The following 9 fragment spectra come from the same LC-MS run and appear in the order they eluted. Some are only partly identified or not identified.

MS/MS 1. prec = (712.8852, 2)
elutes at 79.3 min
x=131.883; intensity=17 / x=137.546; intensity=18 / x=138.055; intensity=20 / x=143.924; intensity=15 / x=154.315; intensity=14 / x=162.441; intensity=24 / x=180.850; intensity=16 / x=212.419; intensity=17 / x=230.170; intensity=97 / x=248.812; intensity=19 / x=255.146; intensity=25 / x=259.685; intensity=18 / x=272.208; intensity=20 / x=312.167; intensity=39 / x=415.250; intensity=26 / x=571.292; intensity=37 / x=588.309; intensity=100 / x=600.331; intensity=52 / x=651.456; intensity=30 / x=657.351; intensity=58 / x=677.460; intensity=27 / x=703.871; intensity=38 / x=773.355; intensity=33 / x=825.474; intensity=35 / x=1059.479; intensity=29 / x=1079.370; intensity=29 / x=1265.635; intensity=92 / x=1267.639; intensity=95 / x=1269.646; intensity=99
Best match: unassigned

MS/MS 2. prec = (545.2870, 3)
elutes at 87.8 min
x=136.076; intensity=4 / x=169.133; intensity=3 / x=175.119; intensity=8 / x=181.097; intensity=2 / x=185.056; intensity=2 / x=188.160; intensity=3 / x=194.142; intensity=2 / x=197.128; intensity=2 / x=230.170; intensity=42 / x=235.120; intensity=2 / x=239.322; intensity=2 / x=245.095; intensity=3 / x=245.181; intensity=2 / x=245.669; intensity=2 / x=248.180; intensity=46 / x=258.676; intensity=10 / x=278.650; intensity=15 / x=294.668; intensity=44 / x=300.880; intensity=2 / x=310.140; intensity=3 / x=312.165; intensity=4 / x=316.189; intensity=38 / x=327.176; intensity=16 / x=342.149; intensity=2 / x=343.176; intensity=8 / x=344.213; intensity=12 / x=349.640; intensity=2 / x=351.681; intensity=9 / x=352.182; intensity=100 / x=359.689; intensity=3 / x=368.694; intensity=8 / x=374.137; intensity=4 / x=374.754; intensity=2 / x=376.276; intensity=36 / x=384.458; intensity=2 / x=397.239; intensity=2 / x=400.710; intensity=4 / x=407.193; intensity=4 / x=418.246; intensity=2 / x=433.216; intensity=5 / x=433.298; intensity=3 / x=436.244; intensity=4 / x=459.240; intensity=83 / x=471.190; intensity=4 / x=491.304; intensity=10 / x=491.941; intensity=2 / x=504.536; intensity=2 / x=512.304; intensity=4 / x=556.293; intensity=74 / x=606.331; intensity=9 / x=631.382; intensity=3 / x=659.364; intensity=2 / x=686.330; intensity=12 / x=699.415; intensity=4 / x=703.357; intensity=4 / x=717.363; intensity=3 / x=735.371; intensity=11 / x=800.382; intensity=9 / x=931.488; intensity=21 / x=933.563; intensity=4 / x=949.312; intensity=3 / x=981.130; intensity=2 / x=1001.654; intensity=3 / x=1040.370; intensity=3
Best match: (tmt)-RSDDPVEDDK(tmt)
Chance of being right: 0.90
Matched intensity: 41%; Order not shown by the fragments: R1-D3
What each peak is:
* 352.182 = b4++
* 294.668 = b3++
* 230.170 = whole tag
* 376.276 = y1
* 931.488 = y6
* 686.330 = b4-NH3
* 735.371 = y4
* 491.304 = y2
* 606.331 = y3
* 343.176 = b4-H2O++
* 400.710 = b5++
* 703.357 = b4
* 717.363 = y4-H2O

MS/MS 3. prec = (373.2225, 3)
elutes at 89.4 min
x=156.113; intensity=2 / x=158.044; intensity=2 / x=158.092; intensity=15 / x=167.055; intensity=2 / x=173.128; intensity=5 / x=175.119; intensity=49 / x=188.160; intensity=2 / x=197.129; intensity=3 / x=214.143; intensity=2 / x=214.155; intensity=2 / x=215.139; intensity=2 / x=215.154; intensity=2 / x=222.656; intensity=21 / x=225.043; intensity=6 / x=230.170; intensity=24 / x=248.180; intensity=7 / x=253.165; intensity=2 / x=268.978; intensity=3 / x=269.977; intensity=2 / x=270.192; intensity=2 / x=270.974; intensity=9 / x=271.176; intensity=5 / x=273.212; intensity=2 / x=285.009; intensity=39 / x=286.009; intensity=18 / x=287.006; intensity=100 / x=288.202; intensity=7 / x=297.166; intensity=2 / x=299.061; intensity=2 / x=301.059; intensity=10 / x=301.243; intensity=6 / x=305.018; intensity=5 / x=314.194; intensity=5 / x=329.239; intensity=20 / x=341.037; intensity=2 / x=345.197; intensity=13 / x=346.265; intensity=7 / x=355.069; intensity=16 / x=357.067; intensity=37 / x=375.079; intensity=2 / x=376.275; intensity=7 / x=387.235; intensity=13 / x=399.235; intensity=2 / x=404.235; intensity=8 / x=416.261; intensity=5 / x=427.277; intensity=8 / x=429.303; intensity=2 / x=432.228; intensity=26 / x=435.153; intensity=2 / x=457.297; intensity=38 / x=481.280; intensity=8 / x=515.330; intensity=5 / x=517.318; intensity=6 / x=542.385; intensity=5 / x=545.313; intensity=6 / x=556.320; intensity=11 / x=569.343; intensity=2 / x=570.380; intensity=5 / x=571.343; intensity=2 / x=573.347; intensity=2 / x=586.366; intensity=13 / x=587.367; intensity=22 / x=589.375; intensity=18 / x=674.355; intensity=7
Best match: (tmt)-DSIELRR
Chance of being right: 0.65
What each peak is:
* 175.119 = y1
* 432.228 = b2
* 230.170 = whole tag
* 222.656 = y3++
* 158.092 = y1-NH3
* 345.197 = b1
* 387.235 = y6++
* 556.320 = y4-NH3
* 404.235 = a2
* 427.277 = y3-NH3
* 674.355 = b4
* 517.318 = a3
* 545.313 = b3
* 314.194 = y2-NH3
* 573.347 = y4
* 214.143 = y3-NH3++
* 399.235 = internal-ELR

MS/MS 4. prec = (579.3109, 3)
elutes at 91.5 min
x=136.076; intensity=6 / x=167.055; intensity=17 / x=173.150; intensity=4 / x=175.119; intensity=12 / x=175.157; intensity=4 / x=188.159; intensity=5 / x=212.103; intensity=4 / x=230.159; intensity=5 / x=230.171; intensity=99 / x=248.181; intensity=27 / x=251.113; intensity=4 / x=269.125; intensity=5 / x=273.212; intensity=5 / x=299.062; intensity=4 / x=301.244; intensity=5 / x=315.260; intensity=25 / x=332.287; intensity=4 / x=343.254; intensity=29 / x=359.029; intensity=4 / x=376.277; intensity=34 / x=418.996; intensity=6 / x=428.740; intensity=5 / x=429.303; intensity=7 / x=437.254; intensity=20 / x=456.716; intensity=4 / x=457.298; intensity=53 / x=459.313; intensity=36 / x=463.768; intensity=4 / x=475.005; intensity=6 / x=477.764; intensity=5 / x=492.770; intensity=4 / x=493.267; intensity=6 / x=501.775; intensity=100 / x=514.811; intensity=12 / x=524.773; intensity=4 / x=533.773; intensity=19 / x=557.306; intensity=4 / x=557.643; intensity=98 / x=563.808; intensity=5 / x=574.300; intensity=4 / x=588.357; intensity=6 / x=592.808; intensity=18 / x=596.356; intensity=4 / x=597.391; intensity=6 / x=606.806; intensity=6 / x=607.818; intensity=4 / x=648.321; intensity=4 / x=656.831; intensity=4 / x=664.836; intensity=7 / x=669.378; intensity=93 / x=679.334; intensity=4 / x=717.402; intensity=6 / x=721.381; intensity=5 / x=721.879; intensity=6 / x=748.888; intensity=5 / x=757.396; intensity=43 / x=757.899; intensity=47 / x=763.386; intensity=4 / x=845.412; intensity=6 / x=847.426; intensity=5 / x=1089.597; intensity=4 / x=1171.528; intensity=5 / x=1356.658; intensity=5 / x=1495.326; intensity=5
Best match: no confident match

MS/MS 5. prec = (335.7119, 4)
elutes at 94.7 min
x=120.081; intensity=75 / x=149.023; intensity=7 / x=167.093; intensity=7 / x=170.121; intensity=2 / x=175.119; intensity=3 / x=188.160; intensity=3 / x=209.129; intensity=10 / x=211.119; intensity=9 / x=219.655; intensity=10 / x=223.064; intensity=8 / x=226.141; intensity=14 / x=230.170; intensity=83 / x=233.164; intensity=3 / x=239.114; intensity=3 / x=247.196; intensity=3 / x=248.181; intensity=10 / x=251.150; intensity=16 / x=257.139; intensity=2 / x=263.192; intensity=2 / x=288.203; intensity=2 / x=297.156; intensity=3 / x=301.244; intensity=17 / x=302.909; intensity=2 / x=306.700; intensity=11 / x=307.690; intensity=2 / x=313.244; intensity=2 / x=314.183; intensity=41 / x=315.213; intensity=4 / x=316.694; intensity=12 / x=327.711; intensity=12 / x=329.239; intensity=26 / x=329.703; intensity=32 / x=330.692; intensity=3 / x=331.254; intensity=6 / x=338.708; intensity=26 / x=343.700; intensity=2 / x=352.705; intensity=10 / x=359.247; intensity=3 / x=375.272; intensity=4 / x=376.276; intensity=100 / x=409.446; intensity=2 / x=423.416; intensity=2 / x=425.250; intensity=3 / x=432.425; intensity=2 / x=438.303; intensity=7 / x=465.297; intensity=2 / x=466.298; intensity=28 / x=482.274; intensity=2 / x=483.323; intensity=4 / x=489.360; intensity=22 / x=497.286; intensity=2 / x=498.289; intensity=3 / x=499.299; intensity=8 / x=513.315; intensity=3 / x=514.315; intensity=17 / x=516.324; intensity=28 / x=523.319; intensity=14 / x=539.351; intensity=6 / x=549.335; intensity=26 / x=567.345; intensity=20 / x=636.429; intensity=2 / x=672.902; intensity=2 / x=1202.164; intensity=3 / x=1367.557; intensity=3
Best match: (tmt)-VHTHFLK(tmt)
Chance of being right: 0.98
Matched intensity: 55%; Order not shown by the fragments: none
What each peak is:
* 376.276 = y1
* 230.170 = whole tag
* 120.081 = imm F
* 466.298 = b2
* 329.239 = b1
* 549.335 = b3-H2O
* 489.360 = y2
* 567.345 = b3
* 301.244 = a1
* 352.705 = b4++
* 211.119 = internal-HT-CO
* 438.303 = a2
* 539.351 = a3
* 239.114 = internal-HT
* 359.247 = y1-NH3
* 636.429 = y3
* 343.700 = b4-H2O++

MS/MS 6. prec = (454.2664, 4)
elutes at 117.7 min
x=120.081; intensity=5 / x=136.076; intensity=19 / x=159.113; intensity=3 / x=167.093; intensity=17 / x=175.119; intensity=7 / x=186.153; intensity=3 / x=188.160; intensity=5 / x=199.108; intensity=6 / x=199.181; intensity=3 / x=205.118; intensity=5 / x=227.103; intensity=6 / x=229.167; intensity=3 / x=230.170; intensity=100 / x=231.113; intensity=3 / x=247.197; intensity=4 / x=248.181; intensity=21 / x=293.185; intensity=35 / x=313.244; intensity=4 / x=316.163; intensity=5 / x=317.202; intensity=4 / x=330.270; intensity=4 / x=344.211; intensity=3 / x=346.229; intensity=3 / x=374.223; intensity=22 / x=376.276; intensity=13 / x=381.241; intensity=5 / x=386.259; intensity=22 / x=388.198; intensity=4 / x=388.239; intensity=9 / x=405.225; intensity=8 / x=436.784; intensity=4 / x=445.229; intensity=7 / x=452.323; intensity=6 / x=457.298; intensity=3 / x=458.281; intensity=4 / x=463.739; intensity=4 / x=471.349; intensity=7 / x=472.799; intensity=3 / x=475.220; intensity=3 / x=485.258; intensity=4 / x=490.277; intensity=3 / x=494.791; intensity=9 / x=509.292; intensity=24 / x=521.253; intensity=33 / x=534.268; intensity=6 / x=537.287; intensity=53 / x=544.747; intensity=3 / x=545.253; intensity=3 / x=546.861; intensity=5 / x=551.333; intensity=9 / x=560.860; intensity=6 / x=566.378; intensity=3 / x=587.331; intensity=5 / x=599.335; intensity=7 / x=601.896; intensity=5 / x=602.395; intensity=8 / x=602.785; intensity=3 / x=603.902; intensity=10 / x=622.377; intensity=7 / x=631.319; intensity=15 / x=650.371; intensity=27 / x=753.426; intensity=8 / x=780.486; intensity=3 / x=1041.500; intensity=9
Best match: unassigned

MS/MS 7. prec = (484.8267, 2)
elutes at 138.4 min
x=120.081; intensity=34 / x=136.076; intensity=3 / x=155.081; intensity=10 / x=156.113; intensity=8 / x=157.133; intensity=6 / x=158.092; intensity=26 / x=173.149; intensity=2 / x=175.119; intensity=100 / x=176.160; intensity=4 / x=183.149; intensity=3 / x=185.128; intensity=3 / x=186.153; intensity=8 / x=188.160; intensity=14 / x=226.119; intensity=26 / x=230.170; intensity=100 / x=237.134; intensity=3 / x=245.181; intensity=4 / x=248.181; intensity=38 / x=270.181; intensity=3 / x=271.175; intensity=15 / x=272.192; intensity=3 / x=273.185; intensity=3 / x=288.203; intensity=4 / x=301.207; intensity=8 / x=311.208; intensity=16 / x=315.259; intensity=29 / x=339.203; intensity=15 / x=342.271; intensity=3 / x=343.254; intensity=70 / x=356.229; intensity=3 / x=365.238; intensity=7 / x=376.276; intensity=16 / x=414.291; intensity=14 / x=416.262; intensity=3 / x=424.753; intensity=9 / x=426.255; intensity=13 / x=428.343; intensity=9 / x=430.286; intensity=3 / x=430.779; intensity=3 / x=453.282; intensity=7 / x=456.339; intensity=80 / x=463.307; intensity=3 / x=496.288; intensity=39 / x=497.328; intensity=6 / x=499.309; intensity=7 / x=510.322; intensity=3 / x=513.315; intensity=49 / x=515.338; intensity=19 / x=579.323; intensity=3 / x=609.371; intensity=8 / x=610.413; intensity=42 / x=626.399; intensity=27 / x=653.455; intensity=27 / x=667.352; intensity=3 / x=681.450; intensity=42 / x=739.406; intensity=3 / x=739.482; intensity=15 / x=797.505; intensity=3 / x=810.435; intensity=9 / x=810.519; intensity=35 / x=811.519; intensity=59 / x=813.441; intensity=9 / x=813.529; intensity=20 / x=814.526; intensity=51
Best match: (tmt)-LLPGALR
Chance of being right: 0.45
Not ruled out: (tmt)-ILPGALR (0.45)
I/L variants: identical fragment masses.
What each peak is (top candidate):
* 230.170 = whole tag
* 175.119 = y1
* 456.339 = b2
* 343.254 = b1
* 513.315 = y5
* 681.450 = b5
* 610.413 = b4
* 496.288 = y5-NH3
* 315.259 = a1
* 626.399 = y6
* 653.455 = a5
* 158.092 = y1-NH3
* 226.119 = internal-PGA
* 339.203 = internal-LPGA
* 271.175 = y2-NH3
* 155.081 = internal-PG
* 428.343 = a2
* 609.371 = y6-NH3
* 157.133 = internal-AL-CO
* 288.203 = y2
* 185.128 = internal-AL
* 416.262 = y4

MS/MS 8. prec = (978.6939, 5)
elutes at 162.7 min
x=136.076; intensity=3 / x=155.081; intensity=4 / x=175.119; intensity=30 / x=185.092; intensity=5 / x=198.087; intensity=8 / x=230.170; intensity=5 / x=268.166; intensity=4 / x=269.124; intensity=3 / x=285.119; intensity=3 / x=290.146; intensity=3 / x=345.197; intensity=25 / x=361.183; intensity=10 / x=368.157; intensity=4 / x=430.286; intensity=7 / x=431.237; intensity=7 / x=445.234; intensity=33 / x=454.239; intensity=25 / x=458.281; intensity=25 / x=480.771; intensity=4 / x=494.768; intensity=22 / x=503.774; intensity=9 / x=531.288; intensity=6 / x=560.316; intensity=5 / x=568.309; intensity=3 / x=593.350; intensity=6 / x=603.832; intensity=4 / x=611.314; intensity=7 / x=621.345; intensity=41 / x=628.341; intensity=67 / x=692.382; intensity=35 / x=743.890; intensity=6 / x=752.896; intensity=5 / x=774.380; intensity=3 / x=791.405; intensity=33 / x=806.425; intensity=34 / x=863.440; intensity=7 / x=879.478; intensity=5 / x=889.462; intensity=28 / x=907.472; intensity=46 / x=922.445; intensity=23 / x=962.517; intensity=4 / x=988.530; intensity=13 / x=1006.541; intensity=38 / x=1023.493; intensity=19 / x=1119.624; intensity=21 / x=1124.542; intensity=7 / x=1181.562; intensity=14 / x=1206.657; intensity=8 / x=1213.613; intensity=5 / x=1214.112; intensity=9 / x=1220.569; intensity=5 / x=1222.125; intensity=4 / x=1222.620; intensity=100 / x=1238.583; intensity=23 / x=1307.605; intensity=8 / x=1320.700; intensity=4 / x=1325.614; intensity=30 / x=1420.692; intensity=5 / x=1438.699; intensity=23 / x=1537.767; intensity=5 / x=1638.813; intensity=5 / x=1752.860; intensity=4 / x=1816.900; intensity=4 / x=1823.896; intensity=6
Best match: no reliable match

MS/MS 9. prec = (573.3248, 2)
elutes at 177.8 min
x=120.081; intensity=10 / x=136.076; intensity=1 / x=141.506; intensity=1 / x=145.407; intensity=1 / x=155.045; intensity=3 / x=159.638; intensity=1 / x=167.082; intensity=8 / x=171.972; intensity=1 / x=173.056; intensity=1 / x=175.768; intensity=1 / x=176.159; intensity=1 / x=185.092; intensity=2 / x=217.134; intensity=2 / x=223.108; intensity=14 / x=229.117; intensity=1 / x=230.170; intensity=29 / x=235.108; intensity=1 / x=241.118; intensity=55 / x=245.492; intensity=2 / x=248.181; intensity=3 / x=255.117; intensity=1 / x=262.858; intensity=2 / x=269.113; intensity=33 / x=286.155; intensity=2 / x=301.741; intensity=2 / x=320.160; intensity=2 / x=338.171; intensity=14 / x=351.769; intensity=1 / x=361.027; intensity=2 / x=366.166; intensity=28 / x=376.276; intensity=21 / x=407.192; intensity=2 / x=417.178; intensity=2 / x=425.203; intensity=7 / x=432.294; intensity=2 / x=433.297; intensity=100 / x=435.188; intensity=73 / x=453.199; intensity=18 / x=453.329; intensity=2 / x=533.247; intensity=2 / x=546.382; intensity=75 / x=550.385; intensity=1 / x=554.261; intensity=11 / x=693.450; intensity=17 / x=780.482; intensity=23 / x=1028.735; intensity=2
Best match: none found

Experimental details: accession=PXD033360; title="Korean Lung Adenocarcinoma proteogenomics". The sample under study is from Homo sapiens. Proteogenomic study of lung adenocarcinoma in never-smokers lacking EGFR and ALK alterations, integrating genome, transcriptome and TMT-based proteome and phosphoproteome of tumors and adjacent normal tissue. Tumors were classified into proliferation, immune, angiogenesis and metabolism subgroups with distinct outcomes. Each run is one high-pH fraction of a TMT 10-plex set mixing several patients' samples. Sample conditions: material: lung tissue; clinical group: never-smoker lung adenocarcinoma without EGFR or ALK alteration; extract: tryptic peptides, high-pH reversed-phase fraction, global proteome; fraction: 23. Protease used: trypsin. Mass spectrometer: Q Exactive. Fragmentation method: HCD.